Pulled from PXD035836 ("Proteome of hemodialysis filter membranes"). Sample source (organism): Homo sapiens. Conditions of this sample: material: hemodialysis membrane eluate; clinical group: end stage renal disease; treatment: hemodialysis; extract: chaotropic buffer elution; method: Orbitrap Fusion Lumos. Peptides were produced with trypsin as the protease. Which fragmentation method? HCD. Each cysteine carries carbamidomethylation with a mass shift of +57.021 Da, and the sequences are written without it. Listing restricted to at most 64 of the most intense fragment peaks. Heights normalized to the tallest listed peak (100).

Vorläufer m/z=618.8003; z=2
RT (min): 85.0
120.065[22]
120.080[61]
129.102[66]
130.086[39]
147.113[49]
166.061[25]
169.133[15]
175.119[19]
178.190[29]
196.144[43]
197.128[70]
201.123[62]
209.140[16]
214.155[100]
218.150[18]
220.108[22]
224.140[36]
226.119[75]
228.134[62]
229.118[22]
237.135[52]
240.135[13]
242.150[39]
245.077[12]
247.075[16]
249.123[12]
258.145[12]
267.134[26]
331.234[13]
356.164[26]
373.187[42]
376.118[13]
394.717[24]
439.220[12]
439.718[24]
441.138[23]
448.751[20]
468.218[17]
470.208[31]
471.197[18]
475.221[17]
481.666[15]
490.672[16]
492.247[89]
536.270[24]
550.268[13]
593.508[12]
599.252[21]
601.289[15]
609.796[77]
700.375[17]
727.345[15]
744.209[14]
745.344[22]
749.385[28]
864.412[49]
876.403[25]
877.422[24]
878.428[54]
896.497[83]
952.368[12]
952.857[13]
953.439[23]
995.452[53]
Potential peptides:
#1 QLMDEKPQFT, probability 99%
Mods: none | Elemental formula: C54H85N13O18S | Monoisotopic mass: 1235.5856 Da | Precursor mass error: +0.3 ppm | Share of listed intensity explained: 46% | Bonds covered: 6 of 9 | Precursor neutral mass: 1235.586 Da | Peptide ends: one end was not made by the enzyme
Explained peaks: 120.065 = y1 | 120.080 = F immonium | 214.155 = a2 | 224.140 = b2-H2O | 226.119 = int. PQ | 240.135 = int. EK-H2O | 242.150 = b2 | 245.077 = int. DE | 247.075 = int. MD | 249.123 = y2-H2O | 258.145 = int. EK | 267.134 = y2 | 356.164 = b3-NH3 | 373.187 = b3 | 376.118 = int. MDE | 470.208 = b4-H2O | 471.197 = b4-NH3 | 475.221 = y4-NH3 | 492.247 = y4 | 550.268 = b9-H2O++ | 599.252 = b5-H2O | 609.796 = prec-H2O++ | 727.345 = b6-H2O | 749.385 = y6 | 864.412 = y7 | 953.439 = b8-NH3 | 995.452 = y8